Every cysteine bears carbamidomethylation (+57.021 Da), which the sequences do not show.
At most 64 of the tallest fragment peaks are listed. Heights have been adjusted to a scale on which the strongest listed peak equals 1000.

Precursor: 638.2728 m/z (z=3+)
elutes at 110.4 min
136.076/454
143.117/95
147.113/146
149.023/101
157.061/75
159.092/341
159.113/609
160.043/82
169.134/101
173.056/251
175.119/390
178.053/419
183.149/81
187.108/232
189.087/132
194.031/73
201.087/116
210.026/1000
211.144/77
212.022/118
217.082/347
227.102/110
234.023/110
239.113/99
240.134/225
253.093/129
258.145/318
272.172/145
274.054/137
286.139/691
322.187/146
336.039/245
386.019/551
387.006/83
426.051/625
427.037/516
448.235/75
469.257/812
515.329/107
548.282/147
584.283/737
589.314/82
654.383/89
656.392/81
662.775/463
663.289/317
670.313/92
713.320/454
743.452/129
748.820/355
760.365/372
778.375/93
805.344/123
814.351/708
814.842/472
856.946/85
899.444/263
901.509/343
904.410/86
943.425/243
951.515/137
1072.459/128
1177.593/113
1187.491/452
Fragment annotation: 175.119 -> y(1) +R | 322.187 -> y(2) +F | 469.257 -> y(3) +F | 584.283 -> y(4) +N[Deamidated] | 713.320 -> y(5) +E | 943.425 -> y(7) +ET | 1072.459 -> y(8) +E | 1187.491 -> y(9) +D | 662.775 -> y(10)^2 +H | 748.820 -> y(12)^2 +AT | 814.351 -> y(13)^2 +M | 173.056 -> b(2) +DG | 286.139 -> b(3) +L | 805.344 -> y(13)-H2O^2 | 258.145 -> a(3)
Ranking:
* DGLMATHDEETEN[Deamidated]FFR (0.99)
Mods: deamidation on N13; Error: +1.1 ppm; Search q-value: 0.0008; Residues the ladder does not order: D1-G2, A5-T6, E10-T11

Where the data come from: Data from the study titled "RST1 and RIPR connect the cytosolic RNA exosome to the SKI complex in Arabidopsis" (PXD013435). This one is from Arabidopsis thaliana. Flower buds lysed in Tris/NaCl/Triton buffer; anti-GFP (or anti-HA control) magnetic microbead IP on MACS columns; on-bead elution, trypsin digestion; nanoLC-MS/MS on EASY-nLC 1000 with Q Exactive Plus. The sample: strain: Col-0; material: flower buds. The protease used was trypsin.